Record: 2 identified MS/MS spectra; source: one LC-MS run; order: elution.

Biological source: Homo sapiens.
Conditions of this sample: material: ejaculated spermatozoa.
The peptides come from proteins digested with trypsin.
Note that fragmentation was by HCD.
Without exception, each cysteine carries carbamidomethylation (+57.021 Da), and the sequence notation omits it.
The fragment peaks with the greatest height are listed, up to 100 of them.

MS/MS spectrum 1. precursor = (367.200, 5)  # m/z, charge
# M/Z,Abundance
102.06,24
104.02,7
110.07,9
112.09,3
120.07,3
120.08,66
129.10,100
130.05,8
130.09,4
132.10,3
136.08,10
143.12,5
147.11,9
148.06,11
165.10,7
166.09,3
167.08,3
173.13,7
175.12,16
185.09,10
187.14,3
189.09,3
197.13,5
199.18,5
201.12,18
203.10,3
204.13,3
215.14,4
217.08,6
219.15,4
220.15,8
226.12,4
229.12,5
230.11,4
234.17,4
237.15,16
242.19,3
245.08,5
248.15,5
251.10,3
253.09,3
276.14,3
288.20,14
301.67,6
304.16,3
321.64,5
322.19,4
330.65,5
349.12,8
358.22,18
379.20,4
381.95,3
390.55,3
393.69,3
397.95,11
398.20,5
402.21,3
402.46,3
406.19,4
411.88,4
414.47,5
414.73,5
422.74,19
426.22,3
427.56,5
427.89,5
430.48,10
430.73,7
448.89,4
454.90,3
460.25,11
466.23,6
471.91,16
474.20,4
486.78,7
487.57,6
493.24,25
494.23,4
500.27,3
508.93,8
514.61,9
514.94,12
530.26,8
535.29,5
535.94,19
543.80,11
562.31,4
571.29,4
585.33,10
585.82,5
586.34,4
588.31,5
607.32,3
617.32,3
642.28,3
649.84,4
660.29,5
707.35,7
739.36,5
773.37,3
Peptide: ILKDEM[Oxidation]NKEIEAARR, probability 99%
Fragment annotation: 102.06 = immonium E | 112.09 = immonium R-NH3 | 175.12 = y1 | 199.18 = a2 | 237.15 = y4(2+) | 301.67 = y5(2+) | 358.22 = y6(2+) | 411.88 = y10(3+) | 422.74 = y7(2+) | 454.90 = y11(3+) | 486.78 = y8(2+) | 493.24 = y12(3+) | 500.27 = internal-KEIE | 535.29 = y9-NH3(2+) | 535.94 = y13(3+) | 543.80 = y9(2+) | 585.33 = y10-CH4SO(2+) | 617.32 = y10(2+) | 707.35 = b12-NH3(2+) | 739.36 = y12(2+)

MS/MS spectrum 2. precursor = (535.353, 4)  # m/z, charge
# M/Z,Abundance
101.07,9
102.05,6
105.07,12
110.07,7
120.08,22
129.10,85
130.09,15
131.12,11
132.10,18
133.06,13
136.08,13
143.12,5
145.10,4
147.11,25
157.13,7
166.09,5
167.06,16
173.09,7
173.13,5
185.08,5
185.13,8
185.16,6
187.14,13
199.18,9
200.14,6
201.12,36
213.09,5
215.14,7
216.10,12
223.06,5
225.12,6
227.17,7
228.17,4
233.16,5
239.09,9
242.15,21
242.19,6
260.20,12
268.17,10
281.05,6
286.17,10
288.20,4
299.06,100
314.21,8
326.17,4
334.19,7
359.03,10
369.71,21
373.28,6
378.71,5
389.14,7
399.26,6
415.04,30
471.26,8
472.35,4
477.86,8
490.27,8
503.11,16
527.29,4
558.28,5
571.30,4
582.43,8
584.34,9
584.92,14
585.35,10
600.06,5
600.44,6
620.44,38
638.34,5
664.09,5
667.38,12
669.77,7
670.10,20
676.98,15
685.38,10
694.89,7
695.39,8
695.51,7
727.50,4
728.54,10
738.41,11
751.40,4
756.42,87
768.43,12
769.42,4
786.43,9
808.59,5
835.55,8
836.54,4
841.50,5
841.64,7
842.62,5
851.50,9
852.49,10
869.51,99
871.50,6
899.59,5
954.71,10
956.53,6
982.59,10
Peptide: IQVKDTTIATILLKKVLLK, probability 99%
Fragment annotation: 101.07 = immonium Q | 129.10 = y1-H2O | 130.09 = y1-NH3 | 147.11 = y1 | 187.14 = y3(2+) | 225.12 = b2-NH3 | 242.15 = b2 | 242.19 = y2-H2O | 260.20 = y2 | 268.17 = internal-TIA-H2O | 286.17 = internal-TIA | 334.19 = b6-H2O(2+) | 373.28 = y3 | 399.26 = internal-IATI | 471.26 = internal-QVKD | 472.35 = y4 | 477.86 = y8(2+) | 584.34 = b5 | 584.92 = y10(2+) | 600.06 = y16(3+) | 600.44 = y5 | 620.44 = y11(2+) | 667.38 = b6-H2O | 676.98 = y12(2+) | 685.38 = b6 | 727.50 = y13(2+) | 728.54 = y6 | 768.43 = b7-H2O | 769.42 = b7-NH3 | 786.43 = b7 | 835.55 = y15(2+) | 899.59 = y16(2+) | 954.71 = y8